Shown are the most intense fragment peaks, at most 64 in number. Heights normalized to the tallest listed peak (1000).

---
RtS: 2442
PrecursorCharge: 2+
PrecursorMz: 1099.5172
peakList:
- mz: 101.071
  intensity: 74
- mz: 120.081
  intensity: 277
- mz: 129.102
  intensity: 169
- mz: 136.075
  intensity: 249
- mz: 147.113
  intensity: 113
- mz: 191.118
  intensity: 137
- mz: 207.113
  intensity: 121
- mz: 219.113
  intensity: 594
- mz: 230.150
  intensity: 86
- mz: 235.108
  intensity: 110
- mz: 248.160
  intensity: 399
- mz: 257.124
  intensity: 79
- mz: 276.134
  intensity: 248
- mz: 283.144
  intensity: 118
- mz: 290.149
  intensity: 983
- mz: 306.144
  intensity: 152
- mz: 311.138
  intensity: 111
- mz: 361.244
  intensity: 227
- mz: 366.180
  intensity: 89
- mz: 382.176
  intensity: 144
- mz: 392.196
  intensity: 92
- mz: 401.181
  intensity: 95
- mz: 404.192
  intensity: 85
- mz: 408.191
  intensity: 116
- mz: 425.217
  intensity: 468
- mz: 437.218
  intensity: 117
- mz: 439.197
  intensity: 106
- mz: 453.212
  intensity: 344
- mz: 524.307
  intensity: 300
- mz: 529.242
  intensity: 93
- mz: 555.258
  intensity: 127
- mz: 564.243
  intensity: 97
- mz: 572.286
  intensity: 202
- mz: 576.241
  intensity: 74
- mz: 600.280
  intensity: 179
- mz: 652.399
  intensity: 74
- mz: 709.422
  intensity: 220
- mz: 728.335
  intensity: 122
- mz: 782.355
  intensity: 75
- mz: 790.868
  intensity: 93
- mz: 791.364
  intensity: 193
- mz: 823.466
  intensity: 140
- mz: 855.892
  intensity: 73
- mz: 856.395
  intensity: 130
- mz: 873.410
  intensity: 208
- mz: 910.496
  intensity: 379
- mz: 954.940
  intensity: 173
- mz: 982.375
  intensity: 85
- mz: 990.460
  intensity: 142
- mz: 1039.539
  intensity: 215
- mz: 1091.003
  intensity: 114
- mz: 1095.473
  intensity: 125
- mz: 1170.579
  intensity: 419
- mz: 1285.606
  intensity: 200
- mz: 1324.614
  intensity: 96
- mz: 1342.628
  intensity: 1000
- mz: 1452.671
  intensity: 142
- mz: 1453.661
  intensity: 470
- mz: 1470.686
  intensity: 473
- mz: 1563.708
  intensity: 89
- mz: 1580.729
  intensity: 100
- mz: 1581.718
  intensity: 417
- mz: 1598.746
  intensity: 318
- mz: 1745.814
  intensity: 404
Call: FAAYFQQGDMESNGKYITK - secure, 99%
Chemical formula: C99H144N24O31S
Error: +2.2 ppm
Cleavages seen: 17 of 18
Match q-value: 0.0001
Source protein: Glucose-6-phosphate isomerase (GPI, P06744)
Protein positions: 348-366
Observed mass: 2197.020 Da
Order taken from the database: F1-A2
Fragment assignments:
  101.07 imm. Q
  120.08 imm. F
  129.10 y_1-H2O
  136.08 imm. Y
  147.11 y_1
  191.12 a_2
  207.11 internal AY-CO
  219.11 b_2
  230.15 y_2-H2O
  235.11 internal AY
  248.16 y_2
  257.12 internal QQ
  276.13 internal FQ
  283.14 internal YF-CO
  290.15 b_3
  306.14 internal AAY
  311.14 internal YF
  361.24 y_3
  382.18 internal AYF
  404.19 internal FQQ
  425.22 a_4
  439.20 internal YFQ
  453.21 b_4
  524.31 y_4
  572.29 a_5
  600.28 b_5
  652.40 y_5
  709.42 y_6
  728.34 b_6
  790.87 y_14-H2O 2+
  791.36 y_14-NH3 2+
  823.47 y_7
  856.40 b_7
  873.41 y_15 2+
  910.50 y_8
  954.94 y_16 2+
  990.46 y_17 2+
  1039.54 y_9
  1091.00 precursor-NH3 2+
  1170.58 y_10
  1285.61 y_11
  1324.61 y_12-H2O
  1342.63 y_12
  1452.67 y_13-H2O
  1453.66 y_13-NH3
  1470.69 y_13
  1580.73 y_14-H2O
  1581.72 y_14-NH3
  1598.75 y_14
  1745.81 y_15

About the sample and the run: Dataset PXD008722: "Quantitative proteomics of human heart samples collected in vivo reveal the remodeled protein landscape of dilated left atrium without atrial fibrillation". This one is from Homo sapiens. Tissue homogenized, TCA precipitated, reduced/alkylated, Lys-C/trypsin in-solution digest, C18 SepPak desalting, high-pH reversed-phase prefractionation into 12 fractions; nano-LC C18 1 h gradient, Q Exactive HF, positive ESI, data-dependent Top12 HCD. Experimental condition: material: right atrium biopsy; clinical group: mitral valve regurgitation; fraction: 4. The digestion used trypsin. Ion dissociation was performed by HCD.